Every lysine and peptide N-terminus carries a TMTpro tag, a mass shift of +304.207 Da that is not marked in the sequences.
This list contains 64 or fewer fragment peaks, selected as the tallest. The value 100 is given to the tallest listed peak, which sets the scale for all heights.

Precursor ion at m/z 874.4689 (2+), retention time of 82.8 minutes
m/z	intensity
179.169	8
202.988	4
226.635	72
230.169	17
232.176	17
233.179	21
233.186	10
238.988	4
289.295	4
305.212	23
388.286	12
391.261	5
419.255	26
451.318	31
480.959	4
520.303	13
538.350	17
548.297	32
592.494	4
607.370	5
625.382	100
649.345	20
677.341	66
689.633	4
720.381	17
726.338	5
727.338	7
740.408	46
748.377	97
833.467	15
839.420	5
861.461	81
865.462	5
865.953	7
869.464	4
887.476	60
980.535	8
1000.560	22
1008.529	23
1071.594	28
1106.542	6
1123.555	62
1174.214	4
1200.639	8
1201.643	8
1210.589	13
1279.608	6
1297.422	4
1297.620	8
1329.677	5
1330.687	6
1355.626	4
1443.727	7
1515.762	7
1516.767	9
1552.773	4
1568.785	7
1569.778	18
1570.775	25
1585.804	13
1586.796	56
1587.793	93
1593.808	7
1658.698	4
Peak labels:
y1 +K: 451.318
y2 +S: 538.350
y3 +S: 625.382
y4 +D: 740.408
y5 +F: 887.476
y6 +I: 1000.560
y7 +A: 1071.594
y8 +E: 1200.639
y9 +E: 1329.677
b1 +N: 419.255
b2 +E: 548.297
b3 +E: 677.341
b4 +A: 748.377
b5 +I: 861.461
b6 +F: 1008.529
b7 +D: 1123.555
b8 +S: 1210.589
b9 +S: 1297.620
y3-H2O: 607.370
y5-H2O: 869.464
b9-H2O: 1279.608
a1: 391.261
a2: 520.303
a3: 649.345
a4: 720.381
a5: 833.467
a6: 980.535
precursor-H2O 2+: 865.462
precursor-NH3 2+: 865.953
whole tag: 305.212
y8 M+1: 1201.643
y9 M+1: 1330.687
Best hit: NEEAIFDSSK - 99%
Mods: only the fixed ones; Elemental formula: C64[13C]14H124N14[15N]4O26; Calculated monoisotopic mass: 1746.9285 Da; Precursor mass error: -3.0 ppm; Intensity explained: 65%; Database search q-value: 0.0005; From protein: Titin (Ttn, A2ASS6); Measured neutral mass: 1746.923 Da; Residues whose order the peaks leave open: none

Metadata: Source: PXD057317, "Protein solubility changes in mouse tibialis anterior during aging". The biological source of the sample is Mus musculus. Sample conditions: material: tibialis anterior muscle; fraction: 54. The protease here was trypsin. How were the spectra acquired? On Orbitrap Exploris 480, using HCD.